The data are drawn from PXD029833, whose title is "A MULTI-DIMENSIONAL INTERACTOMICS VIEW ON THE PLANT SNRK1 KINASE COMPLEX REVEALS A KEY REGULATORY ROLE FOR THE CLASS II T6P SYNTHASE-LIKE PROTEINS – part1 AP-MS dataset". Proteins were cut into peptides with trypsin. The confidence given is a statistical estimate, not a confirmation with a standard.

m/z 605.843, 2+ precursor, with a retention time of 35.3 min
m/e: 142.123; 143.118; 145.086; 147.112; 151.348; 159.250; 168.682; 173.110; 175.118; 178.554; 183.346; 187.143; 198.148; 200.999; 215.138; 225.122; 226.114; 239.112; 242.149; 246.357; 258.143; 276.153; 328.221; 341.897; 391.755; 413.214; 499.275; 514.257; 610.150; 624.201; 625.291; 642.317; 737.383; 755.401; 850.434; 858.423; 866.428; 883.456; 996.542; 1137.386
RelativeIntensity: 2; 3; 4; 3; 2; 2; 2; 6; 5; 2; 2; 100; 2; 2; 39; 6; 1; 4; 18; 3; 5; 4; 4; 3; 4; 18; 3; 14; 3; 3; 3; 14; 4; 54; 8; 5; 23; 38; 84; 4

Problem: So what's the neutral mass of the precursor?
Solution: Taking the proton mass 1.00728 off the m/z and then multiplying by 2 gives 1209.671 Da.

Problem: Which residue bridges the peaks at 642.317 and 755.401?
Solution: They sit 113.084 apart, and that matches leucine or isoleucine (L/I) (residue mass 113.084).

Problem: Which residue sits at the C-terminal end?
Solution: Lysine, symbol K.

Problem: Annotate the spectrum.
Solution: y1 147.112, a2 187.143, b2 215.138, TH internal 239.112, LQ internal 242.149, y2-H2O 258.143, y2 276.153, b3 328.221, y3 413.214, y4 514.257, y5-NH3 625.291, y5 642.317, y6-H2O 737.383, y6 755.401, y7-NH3 866.428, y7 883.456, y8 996.542

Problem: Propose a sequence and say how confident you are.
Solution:
- TILQLQTHEK: very strong, 99%

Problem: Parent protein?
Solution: Midasin (MDN1, A0A1P8AUY4), residues 2239 to 2248 (other genes whose proteins hold it: 4).

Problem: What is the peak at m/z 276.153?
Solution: For m/z 276.153, the assignment is y2: the last 2 residues (EK), charge 1+.

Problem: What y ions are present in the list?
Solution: y1, y2, y3, y4, y5, y6, y7 and y8.